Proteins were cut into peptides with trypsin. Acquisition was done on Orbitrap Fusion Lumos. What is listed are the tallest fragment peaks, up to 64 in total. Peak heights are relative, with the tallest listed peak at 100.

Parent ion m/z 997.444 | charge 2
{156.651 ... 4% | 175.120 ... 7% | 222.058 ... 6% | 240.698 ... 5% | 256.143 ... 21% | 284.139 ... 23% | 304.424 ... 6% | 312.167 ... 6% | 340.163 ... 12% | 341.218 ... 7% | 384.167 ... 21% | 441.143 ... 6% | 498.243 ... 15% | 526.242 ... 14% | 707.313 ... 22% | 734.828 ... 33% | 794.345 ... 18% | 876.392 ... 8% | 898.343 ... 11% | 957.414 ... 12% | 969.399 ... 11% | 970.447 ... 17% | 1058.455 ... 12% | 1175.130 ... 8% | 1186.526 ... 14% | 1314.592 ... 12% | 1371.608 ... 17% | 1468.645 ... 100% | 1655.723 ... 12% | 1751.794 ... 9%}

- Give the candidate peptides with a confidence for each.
  - GGGAPWPGGAQTYSPSSTC(+57.02)R 0.99

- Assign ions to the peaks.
  y1 (175.120), y6 (707.313), y7 (794.345), y8 (957.414), y9 (1058.455), y10 (1186.526), y12 (1314.592), y13 (1371.608), y14 (1468.645), y14++ (734.828), y16 (1751.794), y16++ (876.392), b5 (340.163), b6 (526.242), a5 (312.167), internal PW-CO (256.143), internal PW (284.139)

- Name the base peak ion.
  The peak at m/z 1468.645 comes from y14, that is, the last 14 residues (PGGAQTYSPSSTCR), charge 1+.

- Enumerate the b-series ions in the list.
  b5 and b6.